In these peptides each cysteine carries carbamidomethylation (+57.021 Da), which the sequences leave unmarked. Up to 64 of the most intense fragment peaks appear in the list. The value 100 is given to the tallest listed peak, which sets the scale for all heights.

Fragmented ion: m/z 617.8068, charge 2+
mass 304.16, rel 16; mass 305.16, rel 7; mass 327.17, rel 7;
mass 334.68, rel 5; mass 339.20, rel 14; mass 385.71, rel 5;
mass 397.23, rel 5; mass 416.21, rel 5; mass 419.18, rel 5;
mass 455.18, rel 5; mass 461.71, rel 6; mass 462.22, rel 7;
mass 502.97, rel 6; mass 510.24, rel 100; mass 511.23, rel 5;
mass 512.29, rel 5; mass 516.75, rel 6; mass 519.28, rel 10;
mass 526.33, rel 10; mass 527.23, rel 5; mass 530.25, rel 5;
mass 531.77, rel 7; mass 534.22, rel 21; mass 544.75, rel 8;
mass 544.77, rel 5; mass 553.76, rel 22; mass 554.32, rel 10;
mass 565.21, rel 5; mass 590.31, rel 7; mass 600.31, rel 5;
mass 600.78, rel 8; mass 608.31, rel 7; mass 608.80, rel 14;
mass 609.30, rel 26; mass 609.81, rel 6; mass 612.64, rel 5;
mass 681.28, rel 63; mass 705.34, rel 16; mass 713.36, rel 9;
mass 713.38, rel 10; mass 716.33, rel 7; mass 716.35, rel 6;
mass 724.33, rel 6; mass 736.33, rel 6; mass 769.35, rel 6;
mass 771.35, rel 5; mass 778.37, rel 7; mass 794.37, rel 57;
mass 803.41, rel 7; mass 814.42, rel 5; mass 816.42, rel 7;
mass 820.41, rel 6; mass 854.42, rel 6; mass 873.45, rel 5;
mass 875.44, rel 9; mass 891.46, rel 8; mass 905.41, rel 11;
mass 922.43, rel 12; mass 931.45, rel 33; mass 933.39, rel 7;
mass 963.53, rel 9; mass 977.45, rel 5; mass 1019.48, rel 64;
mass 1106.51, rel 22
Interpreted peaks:
y2	304.16
internal PQI	339.20
y7 2+	461.71
y7 2+ isotope	462.22
y8 2+	510.24
y4	534.22
y9-H2O 2+	544.75
y9 2+	553.76
precursor-H2O 2+	608.80
precursor-NH3 2+	609.30
y5	681.28
internal PQIFDD	716.33
y6	794.37
b7	816.42
y7-NH3	905.41
y7	922.43
b8	931.45
y8	1019.48
y9	1106.51
Possible identities:
- KSPQIFDDER [99%]
Mods: none | Share of listed intensity explained: 63% | Bonds covered: 8 of 9 | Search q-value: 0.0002 | Taxon: Homo sapiens | Measured neutral mass: 1233.599 Da

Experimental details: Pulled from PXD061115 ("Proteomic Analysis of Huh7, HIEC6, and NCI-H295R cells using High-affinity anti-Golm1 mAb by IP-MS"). Taxonomy: Homo sapiens. Sample conditions: strain: NCI-H295R; treatment: control IgG pull-down; extract: immunoprecipitation. Proteins were cut into peptides with trypsin. The experiment used Bruker Daltonics timsTOF series as its mass spectrometer.